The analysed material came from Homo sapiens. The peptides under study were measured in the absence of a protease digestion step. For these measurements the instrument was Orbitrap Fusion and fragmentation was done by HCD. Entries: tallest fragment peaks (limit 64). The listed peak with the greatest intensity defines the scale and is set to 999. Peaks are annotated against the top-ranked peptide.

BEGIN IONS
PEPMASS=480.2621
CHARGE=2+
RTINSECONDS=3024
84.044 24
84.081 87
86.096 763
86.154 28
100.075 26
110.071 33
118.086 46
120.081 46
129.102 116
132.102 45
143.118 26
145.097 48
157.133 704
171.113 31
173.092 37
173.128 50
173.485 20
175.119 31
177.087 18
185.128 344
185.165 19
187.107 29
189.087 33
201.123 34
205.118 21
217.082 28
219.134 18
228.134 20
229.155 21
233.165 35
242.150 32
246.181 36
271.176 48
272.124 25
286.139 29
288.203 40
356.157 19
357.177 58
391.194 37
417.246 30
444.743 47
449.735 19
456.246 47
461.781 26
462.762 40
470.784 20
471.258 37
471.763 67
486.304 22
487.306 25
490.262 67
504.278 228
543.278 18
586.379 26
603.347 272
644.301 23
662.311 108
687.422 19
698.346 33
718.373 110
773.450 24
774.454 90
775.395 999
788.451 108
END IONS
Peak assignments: immonium E-H2O = 84.04 | immonium L/I = 86.10 | y_1 = 132.10 | int(LG-CO) = 143.12 | a_2 = 157.13 | int(LG) = 171.11 | b_2 = 185.13 | int(VS) = 187.11 | int(SE-CO) = 189.09 | int(SE) = 217.08 | b_3 = 242.15 | y_2-NH3 = 271.18 | int(GDV) = 272.12 | int(LGD) = 286.14 | y_2 = 288.20 | b_4 = 357.18 | y_3 = 417.25 | y_8²⁺ = 444.74 | b_5 = 456.25 | parent-H2O²⁺ = 471.26 | y_4 = 504.28 | b_6 = 543.28 | y_5 = 603.35 | y_6 = 718.37 | y_7 = 775.40
Call: ALGDVSERL (99%)
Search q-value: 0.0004
Source protein: DENN domain-containing protein 1A (DENND1A, Q8TEH3)
Residues: 730-738
Protein's organism: Homo sapiens
Order not fixed by the main ion series: none